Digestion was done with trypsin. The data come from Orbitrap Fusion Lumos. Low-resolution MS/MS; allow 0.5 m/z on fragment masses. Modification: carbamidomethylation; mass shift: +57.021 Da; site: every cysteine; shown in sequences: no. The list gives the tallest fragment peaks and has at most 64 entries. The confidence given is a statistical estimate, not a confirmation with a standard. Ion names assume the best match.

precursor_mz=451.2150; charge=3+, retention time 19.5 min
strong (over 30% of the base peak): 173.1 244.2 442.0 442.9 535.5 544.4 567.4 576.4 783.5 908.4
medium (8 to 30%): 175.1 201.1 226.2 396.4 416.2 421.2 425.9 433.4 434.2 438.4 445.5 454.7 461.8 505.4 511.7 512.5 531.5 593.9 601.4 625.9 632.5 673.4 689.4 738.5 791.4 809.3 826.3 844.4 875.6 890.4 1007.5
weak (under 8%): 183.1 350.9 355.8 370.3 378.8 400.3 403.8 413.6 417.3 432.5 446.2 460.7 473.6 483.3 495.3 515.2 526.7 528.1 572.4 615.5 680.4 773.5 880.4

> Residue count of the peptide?
The peptide has 11 residues.

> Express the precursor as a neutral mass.
(m/z − 1.00728) × 3 = 1350.623 Da.

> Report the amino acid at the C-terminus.
Lysine, symbol K.

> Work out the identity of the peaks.
- 576.4: y9^2+
- 173.1: a2
- 567.4: y9-H2O^2+
- 244.2: y2
- 625.9: y10^2+
- 738.5: y6
- 438.4: y7^2+
- 511.7: y8^2+
- 505.4: b8^2+
- 445.5: parent-H2O^3+
- 201.1: b2
- 601.4: y5
- 226.2: y2-H2O
- 880.4: b7
- 183.1: b2-H2O

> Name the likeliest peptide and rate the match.
1. TVEM(ox)HHEEVPK (confidence 99%)

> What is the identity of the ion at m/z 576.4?
Peak at m/z 576.4, assigned y9^2+: the last 9 residues (EMHHEEVPK), charge 2+.

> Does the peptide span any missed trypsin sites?
No.